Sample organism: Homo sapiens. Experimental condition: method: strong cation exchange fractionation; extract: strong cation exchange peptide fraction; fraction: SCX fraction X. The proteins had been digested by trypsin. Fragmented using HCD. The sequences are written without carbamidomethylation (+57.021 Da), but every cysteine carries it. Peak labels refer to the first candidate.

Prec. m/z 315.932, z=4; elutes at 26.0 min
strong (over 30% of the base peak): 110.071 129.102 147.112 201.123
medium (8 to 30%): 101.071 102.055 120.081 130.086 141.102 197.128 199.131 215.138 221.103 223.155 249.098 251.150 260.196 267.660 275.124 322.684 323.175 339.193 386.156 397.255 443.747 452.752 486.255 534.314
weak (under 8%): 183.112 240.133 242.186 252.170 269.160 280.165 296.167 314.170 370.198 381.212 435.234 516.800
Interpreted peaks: y_1+ +K at 147.112; y_2+ +L at 260.196; y_3+ +H at 397.255; y_3++ at 199.131; y_4+ +H at 534.314; y_4++ at 267.660; y_7++ +EIQ at 452.752; y_8++ +K at 516.800; b_4+ at 486.255; y_1-H2O+ at 129.102; y_1-NH3+ at 130.086; y_2-H2O+ at 242.186; y_5-NH3++ at 323.175; y_7-H2O++ at 443.747; a_2+ at 201.123; HL-CO internal at 223.155; HL internal at 251.150; HH internal at 275.124; immonium Q at 101.071; immonium E at 102.055; immonium H at 110.071
Proposed peptide: DLKEIQHHLK, probability 99%
Cleavages seen: 7 of 9
Organism: Homo sapiens
Neutral mass: 1259.699 Da